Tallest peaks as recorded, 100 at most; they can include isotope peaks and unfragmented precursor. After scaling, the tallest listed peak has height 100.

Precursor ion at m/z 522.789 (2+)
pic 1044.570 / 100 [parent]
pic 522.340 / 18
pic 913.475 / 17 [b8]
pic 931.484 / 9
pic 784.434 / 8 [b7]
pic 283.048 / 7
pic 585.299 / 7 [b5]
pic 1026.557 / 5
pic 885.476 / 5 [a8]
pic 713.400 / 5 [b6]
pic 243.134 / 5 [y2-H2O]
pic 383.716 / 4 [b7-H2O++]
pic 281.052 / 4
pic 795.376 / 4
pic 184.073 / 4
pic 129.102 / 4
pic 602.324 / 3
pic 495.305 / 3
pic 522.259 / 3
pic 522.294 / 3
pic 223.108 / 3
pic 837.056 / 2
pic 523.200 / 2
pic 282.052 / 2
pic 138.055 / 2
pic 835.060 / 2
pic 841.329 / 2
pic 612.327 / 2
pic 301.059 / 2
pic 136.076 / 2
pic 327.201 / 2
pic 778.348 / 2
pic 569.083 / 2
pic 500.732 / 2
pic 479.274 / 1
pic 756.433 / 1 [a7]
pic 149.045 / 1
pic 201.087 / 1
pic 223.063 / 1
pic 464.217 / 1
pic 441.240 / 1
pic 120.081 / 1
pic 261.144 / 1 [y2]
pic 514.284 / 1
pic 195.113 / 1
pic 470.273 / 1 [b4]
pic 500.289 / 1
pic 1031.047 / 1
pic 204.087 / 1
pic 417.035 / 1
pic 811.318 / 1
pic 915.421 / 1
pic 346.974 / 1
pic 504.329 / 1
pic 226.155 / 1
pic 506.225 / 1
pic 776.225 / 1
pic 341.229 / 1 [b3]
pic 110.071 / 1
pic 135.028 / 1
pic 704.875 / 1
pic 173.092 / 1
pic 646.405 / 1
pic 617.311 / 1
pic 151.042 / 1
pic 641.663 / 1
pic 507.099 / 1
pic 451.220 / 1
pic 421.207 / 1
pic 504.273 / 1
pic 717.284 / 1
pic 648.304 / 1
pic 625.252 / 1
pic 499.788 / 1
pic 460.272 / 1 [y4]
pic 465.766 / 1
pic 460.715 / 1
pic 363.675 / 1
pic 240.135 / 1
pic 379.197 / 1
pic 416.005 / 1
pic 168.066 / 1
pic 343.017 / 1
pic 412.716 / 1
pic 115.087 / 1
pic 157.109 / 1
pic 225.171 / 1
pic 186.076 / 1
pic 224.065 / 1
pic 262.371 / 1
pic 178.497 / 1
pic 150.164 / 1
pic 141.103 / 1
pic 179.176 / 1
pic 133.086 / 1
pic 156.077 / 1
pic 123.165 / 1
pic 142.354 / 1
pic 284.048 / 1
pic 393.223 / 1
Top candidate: RLAEDKAEL
P(correct): 99%
Alternative assignments: none in contention
PTMs: none
Formula: C44H77N13O16
Monoisotopic mass: 1043.5611 Da
Share of listed intensity explained: 52%
Source protein: Centrosome and spindle pole-associated protein 1 (CSPP1, Q1MSJ5)
Location: 51-59
Neutral mass: 1043.563 Da
Order not fixed by the main ion series: R1-A3

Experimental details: The sample is from Homo sapiens. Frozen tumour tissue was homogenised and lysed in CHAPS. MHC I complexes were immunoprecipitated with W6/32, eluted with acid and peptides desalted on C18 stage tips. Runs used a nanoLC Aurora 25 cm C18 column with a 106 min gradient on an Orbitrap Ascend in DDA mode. No enzymatic digestion preceded the measurement of these peptides. Measurements were performed with Orbitrap Ascend as the instrument.